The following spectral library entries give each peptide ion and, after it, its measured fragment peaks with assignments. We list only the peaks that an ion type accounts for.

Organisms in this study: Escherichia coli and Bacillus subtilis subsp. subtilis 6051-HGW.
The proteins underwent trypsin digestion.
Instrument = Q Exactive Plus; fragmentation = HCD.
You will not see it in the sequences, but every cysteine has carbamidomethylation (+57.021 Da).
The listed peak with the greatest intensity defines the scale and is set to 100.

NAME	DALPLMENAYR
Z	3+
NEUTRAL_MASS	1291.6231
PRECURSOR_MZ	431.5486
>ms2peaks
(102.055 | 26) = immonium E
(104.053 | 49) = immonium M
(136.076 | 100) = immonium Y
(159.077 | 28) = a2
(175.119 | 96) = y1
(183.150 | 81) = int(LP-28)
(187.071 | 27) = b2
(211.145 | 54) = int(LP)
(300.155 | 20) = b3
(338.181 | 49) = y2
(397.210 | 17) = b4
(409.219 | 16) = y3
(523.260 | 77) = y4
(634.293 | 16) = y5-18
(652.306 | 49) = y5
(783.338 | 50) = y6
(896.436 | 21) = y7
END
Estimated confidence: very high

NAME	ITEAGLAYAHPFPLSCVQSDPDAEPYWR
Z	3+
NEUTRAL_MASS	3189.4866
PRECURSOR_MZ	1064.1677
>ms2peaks
(228.134 | 3) = int(VQ)
(231.097 | 3) = int(TE)
(242.150 | 2) = int(AGL)
(248.070 | 2) = int(SC)
(258.109 | 1) = int(EAG)
(284.123 | 2) = int(PDA)
(302.135 | 7) = int(TEA)
(313.115 | 1) = int(QSD-18)
(326.171 | 9) = b3-18
(331.125 | 1) = int(QSD)
(344.180 | 6) = b3
(347.140 | 1) = int(SCV)
(361.197 | 5) = y2
(413.167 | 2) = int(PDAE)
(415.216 | 3) = b4
(454.230 | 7) = b5-18
(472.242 | 3) = b5
(517.241 | 10) = y8(2+)
(567.315 | 1) = b6-18
(585.326 | 3) = b6
(604.291 | 2) = y4-17
(621.313 | 48) = y4
(638.350 | 3) = b7-18
(673.299 | 2) = y11-18(2+)
(685.337 | 2) = int(PLSCVQ)
(750.354 | 10) = y5
(801.402 | 2) = b8-18
(821.393 | 28) = y6
(855.921 | 2) = b16-18(2+)
(936.420 | 4) = y7
(960.438 | 3) = y16(2+)
(999.523 | 2) = a10
(1027.530 | 9) = b10
(1033.472 | 100) = y8
(1148.498 | 13) = y9
(1151.020 | 3) = y19(2+)
(1235.532 | 28) = y10
(1268.071 | 2) = y21(2+)
(1268.581 | 5) = y21(2+) isotope
(1271.634 | 15) = b12
(1303.598 | 7) = y22(2+)
(1346.573 | 8) = y11-17
(1363.592 | 19) = y11
(1388.652 | 6) = y24(2+)
(1424.147 | 5) = y25(2+)
(1462.666 | 3) = y12
(1481.769 | 8) = b14
(1488.677 | 6) = y26(2+)
(1622.661 | 2) = y13
(1728.826 | 2) = b16
(1827.901 | 7) = b17
(1919.828 | 2) = y16
(2158.006 | 2) = b20
(2163.964 | 5) = y18
END
Estimated confidence: very high

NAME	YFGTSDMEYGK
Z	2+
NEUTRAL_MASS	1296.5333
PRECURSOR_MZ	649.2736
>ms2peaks
(120.081 | 44) = immonium F
(129.103 | 6) = y1-18
(130.087 | 2) = y1-17
(136.076 | 100) = immonium Y
(147.113 | 4) = y1
(204.134 | 7) = y2
(283.144 | 86) = a2
(311.138 | 13) = b2
(367.198 | 17) = y3
(368.161 | 4) = b3
(456.694 | 2) = y8-18(2+)
(478.231 | 1) = y4-18
(485.203 | 2) = y9-18(2+)
(496.239 | 6) = y4
(558.740 | 4) = y10-18(2+)
(627.278 | 5) = y5
(742.305 | 4) = y6
(829.335 | 11) = y7
(930.375 | 7) = y8
(969.400 | 10) = y9-18
(987.407 | 55) = y9
(1134.491 | 8) = y10
END
Estimated confidence: very high

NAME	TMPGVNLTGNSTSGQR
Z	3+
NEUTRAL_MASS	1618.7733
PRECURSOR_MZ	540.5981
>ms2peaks
(86.097 | 100) = immonium L/I
(104.053 | 2) = immonium M
(175.119 | 9) = y1
(205.101 | 11) = a2
(233.096 | 3) = b2
(254.151 | 3) = int(PGV)
(360.200 | 3) = y3
(368.195 | 4) = int(PGVN)
(447.230 | 6) = y4
(481.277 | 2) = int(PGVNL)
(548.280 | 3) = y5
(635.311 | 3) = y6
(694.346 | 2) = y14(2+)
(806.378 | 5) = y8
(907.417 | 1) = y9
END
Estimated confidence: very high

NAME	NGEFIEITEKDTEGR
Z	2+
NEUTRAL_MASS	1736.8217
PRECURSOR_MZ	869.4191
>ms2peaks
(172.071 | 63) = b2
(175.118 | 14) = y1
(232.140 | 24) = y2
(301.114 | 91) = b3
(431.156 | 27) = b4-17
(448.183 | 75) = b4
(462.233 | 22) = y4
(516.249 | 22) = y9-17(2+)
(673.286 | 16) = b6-17
(690.307 | 20) = b6
(705.357 | 35) = y6
(719.369 | 60) = y12(2+)
(812.396 | 26) = y14(2+)
(834.402 | 55) = y7
(860.902 | 64) = prec-17(2+)
(935.444 | 90) = y8
(1048.533 | 91) = y9
(1177.563 | 100) = y10
(1290.646 | 85) = y11
(1437.716 | 57) = y12
END
Estimated confidence: very high

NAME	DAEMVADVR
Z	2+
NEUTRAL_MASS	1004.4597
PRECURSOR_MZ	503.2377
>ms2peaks
(72.081 | 20) = immonium V
(84.045 | 8) = immonium E-18
(88.040 | 2) = a1
(102.055 | 17) = immonium E
(104.053 | 2) = immonium M
(159.076 | 72) = a2
(175.119 | 13) = y1
(187.071 | 63) = b2
(201.087 | 3) = int(AE)
(233.095 | 6) = int(EM-28)
(243.079 | 2) = int(EM-18)
(257.159 | 2) = y2-17
(261.090 | 6) = int(EM)
(274.187 | 100) = y2
(286.139 | 2) = int(VAD)
(288.119 | 3) = a3
(298.104 | 3) = b3-18
(316.114 | 56) = b3
(389.214 | 10) = y3
(447.152 | 8) = b4
(460.251 | 43) = y4
(559.319 | 52) = y5
(690.360 | 43) = y6
(819.405 | 12) = y7
END
Estimated confidence: very high